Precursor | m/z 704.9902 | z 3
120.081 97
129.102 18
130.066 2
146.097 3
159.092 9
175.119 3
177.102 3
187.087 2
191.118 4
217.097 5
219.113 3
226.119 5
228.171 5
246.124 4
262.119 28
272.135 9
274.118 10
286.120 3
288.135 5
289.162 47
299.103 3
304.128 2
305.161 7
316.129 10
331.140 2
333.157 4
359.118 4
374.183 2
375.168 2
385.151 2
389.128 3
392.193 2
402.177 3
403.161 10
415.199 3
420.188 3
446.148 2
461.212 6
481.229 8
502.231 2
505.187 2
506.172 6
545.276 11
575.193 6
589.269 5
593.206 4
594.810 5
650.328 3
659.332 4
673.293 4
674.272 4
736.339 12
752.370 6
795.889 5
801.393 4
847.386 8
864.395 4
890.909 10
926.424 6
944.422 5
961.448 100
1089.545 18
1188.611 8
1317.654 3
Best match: GFASC(cam)SWEVKPQFQGDNR [0.99]
Modified residues: carbamidomethylation on C5; Chemical formula: C92H133N27O29S; Precursor error: +0.2 ppm; Organism: Homo sapiens
Marked peaks: immonium F (120.08), immonium W (159.09), y1 (175.12), a2 (177.10), b2-H2O (187.09), int(FA-CO) (191.12), int(FA) (219.11), int(PQ) (226.12), int(VK) (228.17), int(SW-CO) (246.12), y2-NH3 (272.14), int(SW) (274.12), int(WE-CO) (288.14), y2 (289.16), int(WE) (316.13), int(FQG) (333.16), int(SWE-H2O) (385.15), int(SWE) (403.16), int(WEV) (415.20), y4 (461.21), y8^2 (481.23), int(SWEV) (502.23), b5-H2O (505.19), y9^2 (545.28), y5 (589.27), y10^2 (594.81), y11-H2O^2 (650.33), y11^2 (659.33), int(PQFQGD) (673.29), y6 (736.34), y12^2 (752.37), y13^2 (795.89), y7 (864.40), y8-NH3 (944.42), y8 (961.45), y9 (1089.55), y10 (1188.61), y11 (1317.65)

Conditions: The sample under study is from Homo sapiens. Precursor fragmentation: HCD.